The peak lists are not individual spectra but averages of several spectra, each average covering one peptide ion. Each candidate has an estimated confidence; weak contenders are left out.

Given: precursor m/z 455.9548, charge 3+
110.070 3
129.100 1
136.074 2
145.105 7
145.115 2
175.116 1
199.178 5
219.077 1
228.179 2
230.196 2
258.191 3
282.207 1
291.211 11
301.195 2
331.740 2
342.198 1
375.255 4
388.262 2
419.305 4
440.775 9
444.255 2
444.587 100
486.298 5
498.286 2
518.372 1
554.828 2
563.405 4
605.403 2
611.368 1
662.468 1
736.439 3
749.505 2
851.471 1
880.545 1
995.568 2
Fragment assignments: 291.21 y1, 563.41 y2, 282.21 y2^2+, 662.47 y3, 331.74 y3^2+, 749.51 y4, 375.26 y4^2+, 880.55 y5, 440.78 y5^2+, 995.57 y6, 498.29 y6^2+, 554.83 y7^2+, 258.19 b1, 486.30 b3, 230.20 a1, 145.11 whole tag
Possible peptides:
- [+144.1021]-LIDMSVK[+144.1021]K[+144.1021] (99%)
Calculated monoisotopic mass: 1364.8427 Da
Intensity explained: 29%
Protein: ATP synthase subunit delta, chloroplastic (ATPD, Q9SSS9)
Protein positions: 209-216
Protein's organism: Arabidopsis thaliana

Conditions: Derived from Arabidopsis thaliana. Fragmentation was done with HCD.